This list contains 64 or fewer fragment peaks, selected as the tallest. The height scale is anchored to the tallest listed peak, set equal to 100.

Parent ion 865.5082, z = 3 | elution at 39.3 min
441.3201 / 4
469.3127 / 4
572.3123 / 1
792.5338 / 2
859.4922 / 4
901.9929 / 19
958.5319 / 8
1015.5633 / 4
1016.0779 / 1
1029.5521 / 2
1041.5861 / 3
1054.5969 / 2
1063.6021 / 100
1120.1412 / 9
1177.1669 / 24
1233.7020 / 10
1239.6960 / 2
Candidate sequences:
* KLNLPILPTTTIGSFPQTVELRR - 0.90
Formula: C118H200N32O33
Calculated mass: 2593.4956 Da
Mass error: +2.8 ppm
Intensity explained: 91%
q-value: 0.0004
Stretches of unproven order: P5-I6, P8-R23
Ion assignments: a4 (441.3201), b4 (469.3127), b7 (792.5338), y16^2 (901.9929), y17^2 (958.5319), y19-18^2 (1054.5969), y19^2 (1063.6021), y20^2 (1120.1412), y21^2 (1177.1669), y22^2 (1233.7020)

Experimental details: The sample was obtained from Arabidopsis thaliana. Experimental condition: material: rosette leaf, StrepTactin affinity eluate. Proteolysis was carried out with trypsin. Instrument = Q Exactive.